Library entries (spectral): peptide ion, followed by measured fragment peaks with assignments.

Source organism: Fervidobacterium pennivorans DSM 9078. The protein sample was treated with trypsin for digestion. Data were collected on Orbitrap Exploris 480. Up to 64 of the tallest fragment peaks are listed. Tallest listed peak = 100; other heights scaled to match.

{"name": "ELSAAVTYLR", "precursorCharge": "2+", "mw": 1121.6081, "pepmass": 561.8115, "mass": [120.081, 129.102, 131.081, 136.076, 141.066, 143.118, 157.133, 158.093, 159.076, 159.091, 170.117, 171.113, 173.128, 175.119, 182.045, 185.092, 187.071, 187.107, 197.128, 201.123, 215.139, 221.129, 225.123, 226.553, 230.113, 243.134, 249.124, 271.177, 287.148, 289.120, 294.143, 312.154, 330.166, 334.138, 335.656, 337.187, 344.661, 355.198, 365.179, 379.208, 383.192, 386.177, 395.185, 436.229, 451.266, 454.223, 459.715, 468.721, 552.313, 573.288, 606.318, 645.335, 646.335, 651.381, 688.314, 722.418, 772.352, 789.364, 793.456, 862.478, 863.458, 880.487, 922.472, 936.431], "y": [85, 19, 11, 11, 18, 5, 6, 4, 38, 5, 4, 4, 15, 34, 4, 4, 26, 4, 23, 6, 90, 10, 13, 25, 10, 18, 11, 5, 13, 4, 10, 21, 4, 5, 6, 10, 11, 5, 17, 5, 19, 8, 14, 33, 9, 6, 8, 9, 54, 52, 14, 5, 6, 53, 39, 63, 4, 33, 33, 4, 4, 100, 4, 13], "ann": ["", "", "internal SA-CO", "immonium Y", "internal SA-H2O", "internal AV-CO", "", "y1-NH3", "internal SA", "", "", "internal AV", "internal LS-CO", "y1", "", "", "", "", "", "internal LS", "a2", "", "b2-H2O", "", "internal SAA", "b2", "", "y2-NH3", "", "", "", "b3-H2O", "b3", "", "", "", "", "", "", "", "b4-H2O", "", "", "", "y3", "", "", "", "y4", "", "", "", "", "y5", "", "y6", "", "", "y7", "y8-H2O", "y8-NH3", "y8", "", ""]}
Confidence in the match: confident, 99%